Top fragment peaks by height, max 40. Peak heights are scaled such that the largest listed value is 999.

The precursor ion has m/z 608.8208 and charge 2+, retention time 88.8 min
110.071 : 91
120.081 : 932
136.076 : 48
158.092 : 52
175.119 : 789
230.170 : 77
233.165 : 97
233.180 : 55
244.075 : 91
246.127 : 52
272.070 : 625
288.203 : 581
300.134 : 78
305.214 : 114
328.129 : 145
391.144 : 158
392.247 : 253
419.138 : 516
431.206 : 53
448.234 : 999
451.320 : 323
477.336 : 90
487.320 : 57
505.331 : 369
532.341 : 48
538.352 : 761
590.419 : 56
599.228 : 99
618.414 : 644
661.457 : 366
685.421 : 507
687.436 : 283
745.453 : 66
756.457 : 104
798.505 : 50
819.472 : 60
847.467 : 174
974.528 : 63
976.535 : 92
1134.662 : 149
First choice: [TMTpro]-SILC[Trioxidation]C[Carbamidomethyl]LR [90%]
PTMs: a TMTpro tag on the N-terminus, trioxidation on C4 and carbamidomethylation on C5 | Formula: C43[13C]7H90N12[15N]2O16S2 | Mass error: -0.5 ppm | Explained intensity: 41% | Backbone bonds with an ion: 6 of 6 | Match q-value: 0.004
Fragment assignments: y3 = 448.234, y1 = 175.119, b3 = 618.414, y2 = 288.203, b2 = 505.331, b1 = 392.247, cleaved tag = 305.214, y4 = 599.228, a2 = 477.336, b2-H2O = 487.320, a3 = 590.419, y3-NH3 = 431.206, y1-NH3 = 158.092

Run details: Organism(s): Rattus norvegicus. Experimental condition: material: hippocampus; time: aged (70 weeks old at start); tmt mix: ethanol gavage and water gavage rats; fraction: 10. Proteins were proteolysed with trypsin. The data come from Q Exactive HF.